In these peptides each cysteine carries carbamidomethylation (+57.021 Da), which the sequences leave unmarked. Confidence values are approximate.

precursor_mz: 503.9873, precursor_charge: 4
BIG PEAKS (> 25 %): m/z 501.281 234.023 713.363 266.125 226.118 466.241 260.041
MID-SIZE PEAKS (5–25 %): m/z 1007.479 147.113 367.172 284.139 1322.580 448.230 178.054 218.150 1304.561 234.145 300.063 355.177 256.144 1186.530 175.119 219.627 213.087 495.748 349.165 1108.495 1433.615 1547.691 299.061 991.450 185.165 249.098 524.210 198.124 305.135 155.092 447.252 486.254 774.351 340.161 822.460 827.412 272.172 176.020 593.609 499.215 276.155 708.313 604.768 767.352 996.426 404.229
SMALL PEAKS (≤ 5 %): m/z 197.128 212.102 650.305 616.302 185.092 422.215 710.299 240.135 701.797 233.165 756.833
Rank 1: unidentified
Precursor neutral mass: 2011.920 Da

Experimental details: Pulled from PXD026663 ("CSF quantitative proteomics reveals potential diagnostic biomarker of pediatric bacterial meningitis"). Sample source (organism): Homo sapiens. Conditions of this sample: material: cerebrospinal fluid. The digesting enzyme was trypsin. Recorded on Q Exactive. These are deconvoluted peaks, so an ion of higher charge, the precursor included, can appear at its 1+ m/z.